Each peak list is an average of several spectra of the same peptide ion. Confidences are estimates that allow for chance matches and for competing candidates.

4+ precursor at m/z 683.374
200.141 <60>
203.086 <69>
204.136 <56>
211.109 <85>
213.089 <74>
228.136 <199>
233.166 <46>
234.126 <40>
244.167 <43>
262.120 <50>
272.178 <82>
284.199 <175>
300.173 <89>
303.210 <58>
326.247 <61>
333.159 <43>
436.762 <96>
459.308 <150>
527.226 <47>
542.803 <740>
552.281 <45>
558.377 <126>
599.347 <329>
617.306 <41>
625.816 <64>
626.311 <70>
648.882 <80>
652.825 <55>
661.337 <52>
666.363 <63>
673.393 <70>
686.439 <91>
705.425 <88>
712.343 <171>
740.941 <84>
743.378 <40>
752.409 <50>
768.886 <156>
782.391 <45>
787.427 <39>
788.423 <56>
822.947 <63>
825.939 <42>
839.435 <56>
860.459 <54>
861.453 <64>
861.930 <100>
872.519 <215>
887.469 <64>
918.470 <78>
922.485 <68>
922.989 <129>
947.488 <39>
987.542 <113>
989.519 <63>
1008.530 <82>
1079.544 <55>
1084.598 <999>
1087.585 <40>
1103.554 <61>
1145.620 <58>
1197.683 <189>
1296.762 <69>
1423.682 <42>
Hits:
  LNTEKFQQNFALVLPDWQVGVKR | firm
Modifications: none | Chemical formula: C126H196N34O34 | Calculated mass: 2729.4653 Da | Bond coverage: 14 of 22 | Protein match: dTDP-4-dehydrorhamnose reductase (rfbD, P37760)
Fragment ions: 200.141: a2 | 211.109: b2-NH3 | 213.089: internal-PD | 228.136: b2 | 234.126: internal-NF-CO | 262.120: internal-NF | 284.199: internal-ALV | 326.247: internal-LVL | 333.159: internal-NFA | 436.762: y7^2 | 459.308: y4 | 527.226: internal-PDWQ | 542.803: y9^2 | 552.281: b9^2 | 558.377: y5 | 599.347: y10^2 | 617.306: b10-NH3^2 | 625.816: b10^2 | 626.311: b10^2 M+1 | 648.882: y11^2 | 652.825: b11-NH3^2 | 661.337: b11^2 | 686.439: y6 | 705.425: y12^2 | 740.941: y13^2 | 861.453: b7 | 872.519: y7 | 987.542: y8 | 989.519: b8 | 1084.598: y9 | 1103.554: b9 | 1197.683: y10 | 1296.762: y11

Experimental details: This one is from Escherichia coli. The technique used to fragment the peptides was HCD.